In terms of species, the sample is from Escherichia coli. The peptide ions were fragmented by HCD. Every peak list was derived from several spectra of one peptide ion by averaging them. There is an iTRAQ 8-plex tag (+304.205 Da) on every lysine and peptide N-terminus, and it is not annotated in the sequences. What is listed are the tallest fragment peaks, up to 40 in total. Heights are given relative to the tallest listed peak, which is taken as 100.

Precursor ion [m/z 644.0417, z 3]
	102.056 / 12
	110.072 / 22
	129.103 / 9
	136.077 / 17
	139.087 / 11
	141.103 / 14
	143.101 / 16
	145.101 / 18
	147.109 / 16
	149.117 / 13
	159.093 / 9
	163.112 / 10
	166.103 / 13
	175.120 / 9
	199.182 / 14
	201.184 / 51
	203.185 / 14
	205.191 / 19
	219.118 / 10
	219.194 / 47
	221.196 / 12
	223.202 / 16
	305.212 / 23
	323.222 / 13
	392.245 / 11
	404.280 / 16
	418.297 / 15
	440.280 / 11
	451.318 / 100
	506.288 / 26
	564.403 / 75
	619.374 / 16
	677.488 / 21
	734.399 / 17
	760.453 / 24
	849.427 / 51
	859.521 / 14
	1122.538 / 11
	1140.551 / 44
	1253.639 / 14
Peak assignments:
305.212 cleaved tag
392.245 b1
451.318 y1
506.288 b2
564.403 y2
619.374 b3
677.488 y3
734.399 b4
849.427 b5
1122.538 b8-H2O
1140.551 b8
1253.639 b9
Ranked matches:
1. SNIDDFSGLIIK, probability 99%
Elemental formula: C73[13C]14H144N20[15N]2O26
Calculated mass: 1929.1033 Da
Share of listed intensity explained: 47%
Source protein: PTS system N-acetylglucosamine-specific EIICBA component (nagE, P09323)
Protein's organism: Escherichia coli
Residues the ladder does not order: F6-G8